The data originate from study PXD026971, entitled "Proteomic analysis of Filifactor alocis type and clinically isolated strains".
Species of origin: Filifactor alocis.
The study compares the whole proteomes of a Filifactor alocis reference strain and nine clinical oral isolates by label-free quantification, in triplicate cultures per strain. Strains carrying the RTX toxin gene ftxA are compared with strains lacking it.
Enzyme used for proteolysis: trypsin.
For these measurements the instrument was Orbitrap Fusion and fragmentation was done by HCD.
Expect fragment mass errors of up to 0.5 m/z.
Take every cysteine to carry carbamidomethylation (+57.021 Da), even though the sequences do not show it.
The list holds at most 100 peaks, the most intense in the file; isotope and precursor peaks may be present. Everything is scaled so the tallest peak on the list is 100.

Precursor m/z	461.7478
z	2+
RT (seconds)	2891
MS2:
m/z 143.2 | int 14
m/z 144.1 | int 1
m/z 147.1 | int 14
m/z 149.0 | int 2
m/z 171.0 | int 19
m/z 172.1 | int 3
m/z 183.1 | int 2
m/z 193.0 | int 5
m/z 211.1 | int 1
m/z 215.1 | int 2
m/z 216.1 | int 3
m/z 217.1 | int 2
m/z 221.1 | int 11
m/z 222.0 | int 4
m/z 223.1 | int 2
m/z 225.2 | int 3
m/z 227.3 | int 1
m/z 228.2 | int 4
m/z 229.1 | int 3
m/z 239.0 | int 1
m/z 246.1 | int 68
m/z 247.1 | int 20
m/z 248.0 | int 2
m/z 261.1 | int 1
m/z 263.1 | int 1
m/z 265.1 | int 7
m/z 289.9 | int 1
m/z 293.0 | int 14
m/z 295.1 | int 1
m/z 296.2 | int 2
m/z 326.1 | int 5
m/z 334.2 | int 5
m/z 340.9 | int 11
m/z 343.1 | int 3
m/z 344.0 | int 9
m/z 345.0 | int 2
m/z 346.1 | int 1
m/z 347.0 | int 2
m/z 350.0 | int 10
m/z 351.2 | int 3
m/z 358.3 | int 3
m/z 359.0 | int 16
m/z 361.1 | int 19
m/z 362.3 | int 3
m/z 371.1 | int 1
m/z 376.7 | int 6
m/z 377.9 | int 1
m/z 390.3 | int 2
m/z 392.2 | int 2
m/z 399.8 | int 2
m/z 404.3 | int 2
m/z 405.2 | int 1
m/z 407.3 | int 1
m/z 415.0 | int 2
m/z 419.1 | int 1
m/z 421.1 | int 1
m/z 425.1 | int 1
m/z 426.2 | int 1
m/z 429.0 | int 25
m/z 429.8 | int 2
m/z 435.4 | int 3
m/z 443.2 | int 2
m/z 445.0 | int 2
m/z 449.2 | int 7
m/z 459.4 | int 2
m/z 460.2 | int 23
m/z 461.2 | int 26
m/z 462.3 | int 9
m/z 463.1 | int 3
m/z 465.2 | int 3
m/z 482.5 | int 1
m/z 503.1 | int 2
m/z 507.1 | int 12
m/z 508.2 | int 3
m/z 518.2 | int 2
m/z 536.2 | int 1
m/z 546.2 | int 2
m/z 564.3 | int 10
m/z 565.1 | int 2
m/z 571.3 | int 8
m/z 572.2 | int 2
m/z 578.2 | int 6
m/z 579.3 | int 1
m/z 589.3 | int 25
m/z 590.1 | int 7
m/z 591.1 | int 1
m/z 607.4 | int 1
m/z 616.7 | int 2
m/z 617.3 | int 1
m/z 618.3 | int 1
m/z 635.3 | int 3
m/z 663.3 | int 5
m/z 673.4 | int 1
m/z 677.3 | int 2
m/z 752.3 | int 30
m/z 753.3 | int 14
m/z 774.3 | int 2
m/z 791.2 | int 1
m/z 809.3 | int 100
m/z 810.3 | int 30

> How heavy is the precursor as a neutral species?
Applying (m/z − 1.00728) × 2 yields 921.481 Da.

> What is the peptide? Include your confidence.
LGYEVDVK (almost certain)

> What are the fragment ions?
{"147.1": "y1", "171.0": "b2", "228.2": "y2-H2O", "246.1": "y2", "334.2": "b3", "343.1": "y3-H2O", "344.0": "y3-NH3", "361.1": "y3", "376.7": "y6^2", "443.2": "y4-NH3", "571.3": "y5-H2O", "589.3": "y5", "590.1": "y5 isotope", "752.3": "y6", "753.3": "y6 isotope", "809.3": "y7", "810.3": "y7 isotope"}